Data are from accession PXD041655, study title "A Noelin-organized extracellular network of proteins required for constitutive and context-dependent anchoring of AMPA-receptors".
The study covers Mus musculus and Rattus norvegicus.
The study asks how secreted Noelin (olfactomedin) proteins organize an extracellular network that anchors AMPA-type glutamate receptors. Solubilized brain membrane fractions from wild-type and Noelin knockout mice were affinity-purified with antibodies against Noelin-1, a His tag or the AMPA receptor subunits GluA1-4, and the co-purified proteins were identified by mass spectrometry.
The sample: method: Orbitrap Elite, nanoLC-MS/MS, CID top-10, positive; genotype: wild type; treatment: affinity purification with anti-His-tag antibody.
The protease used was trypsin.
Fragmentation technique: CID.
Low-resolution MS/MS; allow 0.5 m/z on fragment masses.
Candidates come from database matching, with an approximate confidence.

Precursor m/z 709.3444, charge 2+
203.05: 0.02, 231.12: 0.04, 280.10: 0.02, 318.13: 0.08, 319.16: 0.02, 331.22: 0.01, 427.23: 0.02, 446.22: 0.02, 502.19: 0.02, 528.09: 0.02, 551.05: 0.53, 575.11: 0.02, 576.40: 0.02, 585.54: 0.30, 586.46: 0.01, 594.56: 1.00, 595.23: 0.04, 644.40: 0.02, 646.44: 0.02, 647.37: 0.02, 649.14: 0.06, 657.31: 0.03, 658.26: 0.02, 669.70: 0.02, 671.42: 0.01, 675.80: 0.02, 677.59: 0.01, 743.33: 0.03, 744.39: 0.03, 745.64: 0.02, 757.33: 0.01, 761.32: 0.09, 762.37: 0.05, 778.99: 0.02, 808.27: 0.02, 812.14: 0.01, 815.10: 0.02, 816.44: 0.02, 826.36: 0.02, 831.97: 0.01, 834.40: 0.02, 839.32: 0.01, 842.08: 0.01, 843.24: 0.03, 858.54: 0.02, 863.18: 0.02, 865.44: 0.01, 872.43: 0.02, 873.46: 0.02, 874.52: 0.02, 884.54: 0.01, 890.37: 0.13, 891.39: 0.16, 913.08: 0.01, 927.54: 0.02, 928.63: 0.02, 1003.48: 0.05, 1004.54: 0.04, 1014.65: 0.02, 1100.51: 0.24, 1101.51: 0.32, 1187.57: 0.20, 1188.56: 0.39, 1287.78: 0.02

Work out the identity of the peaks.
mz,ion
331.22,y3
761.32,y7
890.37,y8
1003.48,y9
502.19,y9(2+)
1100.51,y10
551.05,y10(2+)
1187.57,y11
594.56,y11(2+)
231.12,b2
318.13,b3
657.31,b6
843.24,b8
743.33,y7-H2O
872.43,y8-H2O
585.54,y11-H2O(2+)
203.05,a2
762.37,y7+i

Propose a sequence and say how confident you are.
MVSPIES(+27.99)AEDLAK
Confidence: 90%

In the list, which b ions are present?
b2, b3, b6 and b8.

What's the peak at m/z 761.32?
You are looking at y7 at m/z 761.32, which corresponds to the last 7 residues (SAEDLAK), charge 1+.

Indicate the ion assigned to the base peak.
Peak at m/z 594.56, assigned y11(2+): the last 11 residues (SPIESAEDLAK), charge 2+.